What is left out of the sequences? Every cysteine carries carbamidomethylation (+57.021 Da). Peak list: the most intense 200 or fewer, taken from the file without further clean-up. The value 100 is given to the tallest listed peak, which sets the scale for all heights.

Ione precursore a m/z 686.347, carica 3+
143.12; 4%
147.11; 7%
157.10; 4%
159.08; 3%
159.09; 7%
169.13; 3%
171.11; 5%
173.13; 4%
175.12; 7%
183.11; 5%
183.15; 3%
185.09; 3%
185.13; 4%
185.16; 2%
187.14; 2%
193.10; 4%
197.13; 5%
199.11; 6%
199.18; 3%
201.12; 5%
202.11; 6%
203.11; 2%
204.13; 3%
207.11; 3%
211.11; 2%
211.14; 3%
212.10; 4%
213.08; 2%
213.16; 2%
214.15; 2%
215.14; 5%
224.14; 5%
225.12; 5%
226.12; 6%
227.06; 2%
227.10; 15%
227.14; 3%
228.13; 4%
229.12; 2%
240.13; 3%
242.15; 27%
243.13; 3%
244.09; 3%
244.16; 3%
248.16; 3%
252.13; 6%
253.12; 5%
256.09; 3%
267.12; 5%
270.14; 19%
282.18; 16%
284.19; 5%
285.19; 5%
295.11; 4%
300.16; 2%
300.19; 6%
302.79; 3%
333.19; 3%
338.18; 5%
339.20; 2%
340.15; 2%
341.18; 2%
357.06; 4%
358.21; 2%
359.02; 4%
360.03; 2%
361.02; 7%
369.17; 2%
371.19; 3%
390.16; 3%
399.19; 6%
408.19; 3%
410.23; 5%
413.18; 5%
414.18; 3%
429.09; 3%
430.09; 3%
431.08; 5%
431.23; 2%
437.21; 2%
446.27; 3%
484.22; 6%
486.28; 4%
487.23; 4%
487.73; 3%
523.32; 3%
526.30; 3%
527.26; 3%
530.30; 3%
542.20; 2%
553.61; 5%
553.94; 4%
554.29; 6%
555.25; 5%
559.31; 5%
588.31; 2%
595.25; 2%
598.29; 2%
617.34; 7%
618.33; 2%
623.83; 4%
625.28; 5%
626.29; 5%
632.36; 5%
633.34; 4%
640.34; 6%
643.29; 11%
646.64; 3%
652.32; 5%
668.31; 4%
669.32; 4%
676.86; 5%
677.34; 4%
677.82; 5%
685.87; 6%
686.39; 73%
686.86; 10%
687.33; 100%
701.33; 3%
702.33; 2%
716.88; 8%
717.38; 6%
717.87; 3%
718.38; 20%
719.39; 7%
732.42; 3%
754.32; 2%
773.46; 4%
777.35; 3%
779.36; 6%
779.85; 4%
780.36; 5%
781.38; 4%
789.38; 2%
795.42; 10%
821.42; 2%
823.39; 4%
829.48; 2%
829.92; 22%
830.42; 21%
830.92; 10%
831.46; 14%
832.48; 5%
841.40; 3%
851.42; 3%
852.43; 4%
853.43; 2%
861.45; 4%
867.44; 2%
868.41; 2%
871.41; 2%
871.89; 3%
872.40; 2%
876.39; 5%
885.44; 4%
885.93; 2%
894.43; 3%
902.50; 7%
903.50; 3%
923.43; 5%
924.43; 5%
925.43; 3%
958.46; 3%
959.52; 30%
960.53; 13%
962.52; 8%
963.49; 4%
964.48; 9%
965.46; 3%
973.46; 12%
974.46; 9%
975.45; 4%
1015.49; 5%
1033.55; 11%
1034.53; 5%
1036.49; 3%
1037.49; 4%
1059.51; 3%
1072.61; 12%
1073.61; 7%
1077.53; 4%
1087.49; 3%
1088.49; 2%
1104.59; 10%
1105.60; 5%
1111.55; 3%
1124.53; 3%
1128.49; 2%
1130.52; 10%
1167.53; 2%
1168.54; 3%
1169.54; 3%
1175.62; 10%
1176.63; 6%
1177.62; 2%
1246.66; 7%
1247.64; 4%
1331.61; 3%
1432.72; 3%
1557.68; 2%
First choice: (+42.01)-NLEPEWAAAATEVKEQTK 80%
Precursor neutral mass: 2056.019 Da
Assignments: 147.11 = y1; 159.09 = immonium W; 242.15 = a2; 248.16 = y2; 252.13 = b2-H2O; 253.12 = b2-NH3; 270.14 = b2; 358.21 = y3-H2O; 371.19 = a3; 399.19 = b3; 413.18 = int PEW; 414.18 = int PEW iso1; 431.23 = y7^2; 484.22 = int PEWA; 588.31 = y11^2; 623.83 = y12^2; 625.28 = b5; 626.29 = int PEWAAA; 633.34 = y5; 716.88 = y13^2; 717.38 = y13^2 iso1; 732.42 = y6; 821.42 = y15-NH3^2; 829.92 = y15^2; 830.42 = y15^2 iso1; 830.92 = y15^2 iso2; 841.40 = b15^2; 885.44 = y16-H2O^2; 885.93 = y16-H2O^2 iso1; 894.43 = y16^2; 962.52 = y8; 1033.55 = y9; 1104.59 = y10; 1105.60 = y10 iso1; 1175.62 = y11; 1176.63 = y11 iso1; 1177.62 = y11 iso2; 1246.66 = y12; 1432.72 = y13

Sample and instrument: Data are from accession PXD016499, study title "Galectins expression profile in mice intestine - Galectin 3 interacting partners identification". Sample source (organism): Mus musculus. Experimental condition: strain: C57BL/6; material: jejunum enterocytes. For digestion, trypsin was used. Acquired with HCD fragmentation.